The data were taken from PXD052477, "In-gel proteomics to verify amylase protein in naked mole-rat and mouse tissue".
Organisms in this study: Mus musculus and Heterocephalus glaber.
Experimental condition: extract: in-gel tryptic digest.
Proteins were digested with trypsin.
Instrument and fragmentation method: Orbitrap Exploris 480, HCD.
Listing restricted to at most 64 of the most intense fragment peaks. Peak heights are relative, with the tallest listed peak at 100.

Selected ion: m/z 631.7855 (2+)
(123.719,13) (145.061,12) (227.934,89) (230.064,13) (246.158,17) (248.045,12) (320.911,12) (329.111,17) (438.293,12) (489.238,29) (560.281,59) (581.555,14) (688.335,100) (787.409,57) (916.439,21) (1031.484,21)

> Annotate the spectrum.
b2 145.06
b4-H2O 329.11
y4 489.24
y5 560.28
y6 688.34
y7 787.41
y8 916.44
y9 1031.48

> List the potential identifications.
SGSDEVQAGQER - confident, 99%

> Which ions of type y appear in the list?
y4, y5, y6, y7, y8 and y9.

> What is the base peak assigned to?
It is y6 at m/z 688.335: the last 6 residues (QAGQER), charge 1+.

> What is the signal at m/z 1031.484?
The ion observed at m/z 1031.484 is y9. It represents the last 9 residues (DEVQAGQER), charge 1+.